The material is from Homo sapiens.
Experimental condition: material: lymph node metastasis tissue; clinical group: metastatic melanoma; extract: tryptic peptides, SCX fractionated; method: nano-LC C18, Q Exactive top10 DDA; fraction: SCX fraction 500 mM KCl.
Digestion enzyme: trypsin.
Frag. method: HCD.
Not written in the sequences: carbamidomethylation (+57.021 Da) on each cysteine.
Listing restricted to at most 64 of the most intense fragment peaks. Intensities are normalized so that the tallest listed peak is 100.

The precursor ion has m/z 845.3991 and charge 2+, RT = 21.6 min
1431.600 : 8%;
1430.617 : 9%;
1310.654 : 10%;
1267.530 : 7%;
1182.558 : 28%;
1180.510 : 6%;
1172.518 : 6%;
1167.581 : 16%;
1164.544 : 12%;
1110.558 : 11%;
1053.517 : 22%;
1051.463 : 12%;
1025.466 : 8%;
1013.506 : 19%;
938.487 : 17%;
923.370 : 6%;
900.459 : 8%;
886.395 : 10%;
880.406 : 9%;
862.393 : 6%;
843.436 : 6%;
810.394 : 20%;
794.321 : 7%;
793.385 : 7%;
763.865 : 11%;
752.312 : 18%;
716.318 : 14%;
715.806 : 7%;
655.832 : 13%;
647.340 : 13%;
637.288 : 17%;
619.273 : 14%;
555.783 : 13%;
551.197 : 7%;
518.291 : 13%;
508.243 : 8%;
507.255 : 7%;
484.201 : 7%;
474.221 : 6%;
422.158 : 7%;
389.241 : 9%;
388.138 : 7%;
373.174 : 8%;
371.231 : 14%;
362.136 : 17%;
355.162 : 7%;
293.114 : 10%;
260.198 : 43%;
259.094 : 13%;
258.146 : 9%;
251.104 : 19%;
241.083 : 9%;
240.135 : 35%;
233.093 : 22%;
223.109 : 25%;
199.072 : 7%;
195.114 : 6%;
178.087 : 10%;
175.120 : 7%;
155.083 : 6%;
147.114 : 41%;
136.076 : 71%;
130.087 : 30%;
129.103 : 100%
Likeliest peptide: YSEKEDKYEEEIK [70%] / YSQ[+0.9840]KEDKYEEEIK [20%]
Different peptides fit this precursor.
Neutral mass: 1688.784 Da
Ion assignments (best match):
* 147.114 = y1
* 260.198 = y2
* 389.241 = y3
* 810.394 = y6
* 938.487 = y7
* 1053.517 = y8
* 1182.558 = y9
* 1310.654 = y10
* 655.832 = y10²⁺
* 763.865 = y12²⁺
* 251.104 = b2
* 508.243 = b4
* 637.288 = b5
* 752.312 = b6
* 880.406 = b7
* 1172.518 = b9
* 715.806 = b11²⁺
* 129.103 = y1-H2O
* 130.087 = y1-NH3
* 371.231 = y3-H2O
* 1164.544 = y9-H2O
* 233.093 = b2-H2O
* 362.136 = b3-H2O
* 619.273 = b5-H2O
* 862.393 = b7-H2O
* 1025.466 = b8-H2O
* 223.109 = a2
* 240.135 = internal-EK-H2O
* 241.083 = internal-EE-H2O
* 258.146 = internal-EK
* 259.094 = internal-EE
* 293.114 = internal-YE
* 355.162 = internal-KED-H2O
* 373.174 = internal-KED
* 388.138 = internal-EEE
* 422.158 = internal-YEE
* 474.221 = internal-SEKE
* 551.197 = internal-YEEE
* 136.076 = imm. Y